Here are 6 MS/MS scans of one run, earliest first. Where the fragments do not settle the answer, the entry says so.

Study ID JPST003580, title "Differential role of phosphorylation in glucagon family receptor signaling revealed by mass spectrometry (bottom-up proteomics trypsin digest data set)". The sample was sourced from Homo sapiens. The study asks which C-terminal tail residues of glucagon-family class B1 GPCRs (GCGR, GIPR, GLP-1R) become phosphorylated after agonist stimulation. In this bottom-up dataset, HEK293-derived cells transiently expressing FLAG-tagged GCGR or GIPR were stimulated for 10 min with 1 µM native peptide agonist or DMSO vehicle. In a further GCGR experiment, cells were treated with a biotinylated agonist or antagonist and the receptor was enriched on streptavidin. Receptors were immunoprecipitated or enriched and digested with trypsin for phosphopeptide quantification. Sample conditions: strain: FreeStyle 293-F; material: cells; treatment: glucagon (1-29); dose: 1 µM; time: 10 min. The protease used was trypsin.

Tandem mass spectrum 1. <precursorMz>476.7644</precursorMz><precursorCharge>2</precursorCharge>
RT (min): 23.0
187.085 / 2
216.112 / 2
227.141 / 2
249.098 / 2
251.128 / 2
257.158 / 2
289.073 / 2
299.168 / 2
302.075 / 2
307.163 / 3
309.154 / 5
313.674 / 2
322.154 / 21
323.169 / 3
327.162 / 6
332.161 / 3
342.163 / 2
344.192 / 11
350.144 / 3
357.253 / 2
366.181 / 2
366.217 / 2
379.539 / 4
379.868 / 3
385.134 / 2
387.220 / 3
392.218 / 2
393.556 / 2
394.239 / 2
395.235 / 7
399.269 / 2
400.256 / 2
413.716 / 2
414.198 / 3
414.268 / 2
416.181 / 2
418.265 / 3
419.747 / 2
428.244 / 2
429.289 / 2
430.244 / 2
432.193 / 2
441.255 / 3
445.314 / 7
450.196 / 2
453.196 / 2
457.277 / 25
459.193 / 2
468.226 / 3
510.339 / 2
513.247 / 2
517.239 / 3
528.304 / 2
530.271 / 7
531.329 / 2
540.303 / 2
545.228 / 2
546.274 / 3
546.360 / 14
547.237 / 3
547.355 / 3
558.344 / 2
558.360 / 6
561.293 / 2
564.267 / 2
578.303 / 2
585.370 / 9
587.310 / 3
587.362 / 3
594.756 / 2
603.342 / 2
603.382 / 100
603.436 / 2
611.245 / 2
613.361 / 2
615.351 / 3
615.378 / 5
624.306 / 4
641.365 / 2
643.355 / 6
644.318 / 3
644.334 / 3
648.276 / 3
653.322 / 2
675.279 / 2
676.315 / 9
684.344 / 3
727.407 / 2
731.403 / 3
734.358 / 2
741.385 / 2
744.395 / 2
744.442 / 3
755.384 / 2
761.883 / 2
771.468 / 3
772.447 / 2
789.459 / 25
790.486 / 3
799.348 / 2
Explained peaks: 603.38 is y5; 789.46 is y6; 457.28 is internal GTK[Carbamidomethyl]I; 322.15 is a2; 546.36 is y4; 344.19 is internal GTK[Carbamidomethyl]; 585.37 is y5-H2O; 676.32 is b5-NH3; 395.24 is y6^2; 445.31 is y3; 530.27 is internal WGTK[Carbamidomethyl]; 350.14 is b2; 400.26 is internal TK[Carbamidomethyl]I
Possible sequences:
- YWGTK[Carbamidomethyl]IK, probability 0.45
- none of these, probability 0.55

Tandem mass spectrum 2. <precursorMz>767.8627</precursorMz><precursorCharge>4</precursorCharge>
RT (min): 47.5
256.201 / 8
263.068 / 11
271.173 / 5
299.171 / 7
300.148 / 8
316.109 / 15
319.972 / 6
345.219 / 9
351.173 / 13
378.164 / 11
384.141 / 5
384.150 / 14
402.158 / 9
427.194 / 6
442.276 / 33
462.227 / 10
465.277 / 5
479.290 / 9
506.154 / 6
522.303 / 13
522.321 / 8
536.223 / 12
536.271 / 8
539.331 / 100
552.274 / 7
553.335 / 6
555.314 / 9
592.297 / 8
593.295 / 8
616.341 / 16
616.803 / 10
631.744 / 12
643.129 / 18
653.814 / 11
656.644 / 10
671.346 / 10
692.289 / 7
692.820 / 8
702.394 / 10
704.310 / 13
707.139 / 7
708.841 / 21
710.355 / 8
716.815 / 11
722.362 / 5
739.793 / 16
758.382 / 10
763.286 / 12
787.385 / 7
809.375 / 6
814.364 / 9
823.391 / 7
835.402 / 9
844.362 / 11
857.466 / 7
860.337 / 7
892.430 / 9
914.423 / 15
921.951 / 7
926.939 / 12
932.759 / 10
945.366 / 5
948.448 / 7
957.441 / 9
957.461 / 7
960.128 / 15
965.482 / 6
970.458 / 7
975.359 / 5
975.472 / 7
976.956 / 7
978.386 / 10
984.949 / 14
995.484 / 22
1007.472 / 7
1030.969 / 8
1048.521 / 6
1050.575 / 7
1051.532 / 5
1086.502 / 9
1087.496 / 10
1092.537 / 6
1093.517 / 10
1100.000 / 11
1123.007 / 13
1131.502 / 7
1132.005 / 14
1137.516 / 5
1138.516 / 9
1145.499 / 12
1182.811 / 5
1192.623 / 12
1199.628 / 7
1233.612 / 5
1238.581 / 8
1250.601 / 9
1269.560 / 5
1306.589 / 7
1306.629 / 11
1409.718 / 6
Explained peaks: 539.33 is y5; 442.28 is y4; 384.15 is b5-H2O; 522.30 is y5-NH3; 653.81 is y11-H2O^2; 702.39 is y6; 814.36 is b16-H2O^2; 345.22 is y3; 402.16 is b5; 957.44 is b10-H2O; 975.47 is y26^3; 970.46 is y16^2; 1306.59 is y11-H2O; 1051.53 is y9
Possible sequences:
- SGDAAIVDM[Oxidation]VPGKPMC[Carbamidomethyl]VE[Carbamidomethyl]SFSDYPPLGR, probability 0.15
- SGDAAIVDM[Oxidation]VPGKPM[Carbamidomethyl]C[Carbamidomethyl]VESFSDYPPLGR, probability 0.05
- [Carbamidomethyl]-SGDAAIVDM[Oxidation]VPGKPMC[Carbamidomethyl]VESFSDYPPLGR, probability 0.05
- none of these, probability 0.75
The peaks do not settle the modification site.

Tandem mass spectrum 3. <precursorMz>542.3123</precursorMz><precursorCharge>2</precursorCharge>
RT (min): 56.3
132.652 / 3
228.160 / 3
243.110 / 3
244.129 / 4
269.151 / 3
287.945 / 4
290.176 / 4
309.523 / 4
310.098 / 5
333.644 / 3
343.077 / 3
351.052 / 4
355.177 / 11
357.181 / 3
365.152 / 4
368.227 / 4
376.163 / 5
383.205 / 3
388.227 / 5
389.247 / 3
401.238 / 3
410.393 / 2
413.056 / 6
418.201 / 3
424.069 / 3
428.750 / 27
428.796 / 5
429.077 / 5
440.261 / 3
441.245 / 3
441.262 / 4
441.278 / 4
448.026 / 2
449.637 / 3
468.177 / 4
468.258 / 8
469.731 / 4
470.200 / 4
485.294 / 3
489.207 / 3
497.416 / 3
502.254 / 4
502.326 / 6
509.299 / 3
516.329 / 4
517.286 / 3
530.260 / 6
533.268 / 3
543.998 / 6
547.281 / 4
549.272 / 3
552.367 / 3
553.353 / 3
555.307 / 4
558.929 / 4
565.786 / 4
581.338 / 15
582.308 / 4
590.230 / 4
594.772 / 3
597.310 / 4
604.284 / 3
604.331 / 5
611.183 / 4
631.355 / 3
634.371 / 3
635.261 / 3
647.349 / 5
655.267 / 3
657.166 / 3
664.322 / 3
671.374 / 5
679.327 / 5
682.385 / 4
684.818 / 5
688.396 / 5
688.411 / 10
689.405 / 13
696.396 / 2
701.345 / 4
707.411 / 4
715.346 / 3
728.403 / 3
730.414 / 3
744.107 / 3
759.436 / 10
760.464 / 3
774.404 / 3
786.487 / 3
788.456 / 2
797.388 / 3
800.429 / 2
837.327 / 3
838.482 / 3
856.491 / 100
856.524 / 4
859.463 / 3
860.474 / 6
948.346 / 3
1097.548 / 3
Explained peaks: 856.49 is y7; 428.75 is y7^2; 355.18 is internal PAW; 759.44 is y6; 502.33 is y4; 671.37 is y5-NH3; 688.40 is y5; 582.31 is b6; 389.25 is y3; 485.29 is y8^2; 838.48 is y7-H2O
Possible sequences:
- GGLPAWLLEK, probability 0.99
Modifications: none
Calculated monoisotopic mass: 1082.6124 Da
Precursor error: -2.2 ppm
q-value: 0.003
Specificity: one end was not made by the enzyme

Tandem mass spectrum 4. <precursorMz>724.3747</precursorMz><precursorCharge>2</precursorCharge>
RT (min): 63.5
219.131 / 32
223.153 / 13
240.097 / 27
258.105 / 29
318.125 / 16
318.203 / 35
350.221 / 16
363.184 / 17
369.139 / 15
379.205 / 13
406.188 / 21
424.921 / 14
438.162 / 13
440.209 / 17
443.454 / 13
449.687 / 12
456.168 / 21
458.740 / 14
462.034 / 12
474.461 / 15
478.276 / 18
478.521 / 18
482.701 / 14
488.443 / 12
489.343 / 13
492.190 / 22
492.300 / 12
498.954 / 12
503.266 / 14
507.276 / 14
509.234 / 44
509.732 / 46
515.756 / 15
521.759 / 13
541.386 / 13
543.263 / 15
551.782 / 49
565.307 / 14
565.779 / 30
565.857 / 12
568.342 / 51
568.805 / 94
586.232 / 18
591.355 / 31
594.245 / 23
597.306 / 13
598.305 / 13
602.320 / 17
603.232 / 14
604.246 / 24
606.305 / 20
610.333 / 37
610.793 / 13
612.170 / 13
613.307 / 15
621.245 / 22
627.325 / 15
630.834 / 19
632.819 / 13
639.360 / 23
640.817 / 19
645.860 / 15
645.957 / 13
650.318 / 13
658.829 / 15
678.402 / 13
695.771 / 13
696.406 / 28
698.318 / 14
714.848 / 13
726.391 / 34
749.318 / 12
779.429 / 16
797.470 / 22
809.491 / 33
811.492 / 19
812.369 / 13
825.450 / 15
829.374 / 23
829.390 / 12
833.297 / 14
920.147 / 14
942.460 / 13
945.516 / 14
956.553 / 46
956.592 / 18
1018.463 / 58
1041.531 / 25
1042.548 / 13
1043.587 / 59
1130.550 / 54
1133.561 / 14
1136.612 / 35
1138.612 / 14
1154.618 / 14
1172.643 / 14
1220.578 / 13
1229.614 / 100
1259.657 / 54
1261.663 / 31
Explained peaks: 1229.61 is b11; 1043.59 is y9; 1259.66 is y11; 1130.55 is b10; 568.34 is y5; 509.73 is b9^2 M+1; 956.55 is y8; 509.23 is b9^2; 318.20 is y3; 809.49 is y7; 219.13 is y2; 565.78 is b10^2; 258.11 is b3-H2O; 696.41 is y6; 492.19 is b5; 621.25 is b6-H2O; 606.31 is b11-H2O^2; 478.28 is internal QHIV; 350.22 is internal HIV; 658.83 is b12^2; 1172.64 is y10; 1154.62 is y10-H2O; 678.40 is y6-H2O; 650.32 is b12-NH3^2
Possible sequences:
- STSESFIQHIVSL, probability 0.99
Modifications: none
Calculated monoisotopic mass: 1446.7355 Da
Precursor error: -0.4 ppm
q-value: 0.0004
Specificity: one end was not made by the enzyme

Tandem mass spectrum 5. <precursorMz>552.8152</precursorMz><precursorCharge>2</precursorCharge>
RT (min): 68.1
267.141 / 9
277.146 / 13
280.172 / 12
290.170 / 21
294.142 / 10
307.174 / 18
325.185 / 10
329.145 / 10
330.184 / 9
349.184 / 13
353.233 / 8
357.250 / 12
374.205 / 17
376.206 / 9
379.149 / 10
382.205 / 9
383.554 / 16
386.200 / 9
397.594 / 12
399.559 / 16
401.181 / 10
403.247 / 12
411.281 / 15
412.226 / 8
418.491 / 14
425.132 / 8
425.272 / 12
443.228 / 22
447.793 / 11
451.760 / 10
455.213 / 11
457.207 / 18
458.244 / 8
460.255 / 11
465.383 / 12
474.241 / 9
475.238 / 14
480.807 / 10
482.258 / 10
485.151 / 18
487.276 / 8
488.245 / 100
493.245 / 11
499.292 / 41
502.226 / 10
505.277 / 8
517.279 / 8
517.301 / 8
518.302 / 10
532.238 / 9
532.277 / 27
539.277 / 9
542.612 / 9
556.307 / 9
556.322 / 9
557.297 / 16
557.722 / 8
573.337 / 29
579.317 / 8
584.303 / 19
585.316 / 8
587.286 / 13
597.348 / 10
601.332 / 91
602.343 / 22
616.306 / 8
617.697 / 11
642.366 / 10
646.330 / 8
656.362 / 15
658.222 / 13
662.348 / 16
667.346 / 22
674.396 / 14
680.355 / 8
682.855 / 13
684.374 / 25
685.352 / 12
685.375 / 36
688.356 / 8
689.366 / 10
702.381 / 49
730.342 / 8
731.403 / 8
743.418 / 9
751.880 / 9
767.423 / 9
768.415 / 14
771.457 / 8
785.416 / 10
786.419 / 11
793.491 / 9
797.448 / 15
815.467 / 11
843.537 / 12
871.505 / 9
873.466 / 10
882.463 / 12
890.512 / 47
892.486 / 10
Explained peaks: 702.38 is b6; 890.51 is y8; 499.29 is y5-H2O; 684.37 is b6-H2O; 290.17 is y3; 662.35 is y6-H2O; 797.45 is b7-H2O; 425.27 is b4; 685.35 is b6-NH3; 815.47 is b7; 873.47 is y8-NH3; 680.36 is y6; 517.30 is y5
Possible sequences:
- TIPLYNLTGL, probability 0.98
Modifications: none
Calculated monoisotopic mass: 1103.6227 Da
Precursor error: -6.2 ppm
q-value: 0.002
Specificity: one end was not made by the enzyme

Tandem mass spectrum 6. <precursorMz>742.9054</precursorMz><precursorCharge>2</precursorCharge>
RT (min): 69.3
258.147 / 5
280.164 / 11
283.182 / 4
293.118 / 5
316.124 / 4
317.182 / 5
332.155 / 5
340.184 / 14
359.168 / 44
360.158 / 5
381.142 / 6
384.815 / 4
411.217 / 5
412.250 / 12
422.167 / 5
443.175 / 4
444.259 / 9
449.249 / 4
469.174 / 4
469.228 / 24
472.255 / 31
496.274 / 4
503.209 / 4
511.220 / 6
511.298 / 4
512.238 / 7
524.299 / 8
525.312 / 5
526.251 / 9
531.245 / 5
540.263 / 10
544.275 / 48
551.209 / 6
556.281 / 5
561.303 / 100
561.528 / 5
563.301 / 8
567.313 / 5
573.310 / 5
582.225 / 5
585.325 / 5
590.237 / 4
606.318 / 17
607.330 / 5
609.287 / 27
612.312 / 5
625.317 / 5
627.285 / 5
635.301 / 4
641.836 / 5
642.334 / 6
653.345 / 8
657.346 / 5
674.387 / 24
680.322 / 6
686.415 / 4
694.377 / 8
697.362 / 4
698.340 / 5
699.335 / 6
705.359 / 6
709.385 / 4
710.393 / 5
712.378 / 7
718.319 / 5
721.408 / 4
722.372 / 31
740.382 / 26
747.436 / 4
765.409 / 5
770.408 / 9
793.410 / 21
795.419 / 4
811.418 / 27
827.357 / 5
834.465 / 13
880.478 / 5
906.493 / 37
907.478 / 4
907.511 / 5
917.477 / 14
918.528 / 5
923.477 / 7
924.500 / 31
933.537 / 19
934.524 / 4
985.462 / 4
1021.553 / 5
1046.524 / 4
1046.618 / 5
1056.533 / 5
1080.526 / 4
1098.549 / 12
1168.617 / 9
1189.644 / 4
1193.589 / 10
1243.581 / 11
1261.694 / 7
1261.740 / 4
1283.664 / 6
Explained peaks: 561.30 is y5; 544.28 is y5-NH3; 359.17 is internal PFN; 906.49 is b9-H2O; 924.50 is b9; 472.26 is internal LPFN; 811.42 is b8; 469.23 is internal PLEE; 674.39 is y6; 793.41 is b8-H2O; 340.18 is internal PLE; 526.25 is internal PLEEG; 1168.62 is b11; 653.35 is b6; 524.30 is b5; 1283.66 is y12-NH3; 317.18 is y3; 1021.55 is b10
Possible sequences:
- IAPLEEGTLPFNLA, probability 0.85
- none of these, probability 0.15
Modifications: none
Calculated monoisotopic mass: 1483.7922 Da
Precursor error: +2.7 ppm
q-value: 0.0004
Specificity: one end was not made by the enzyme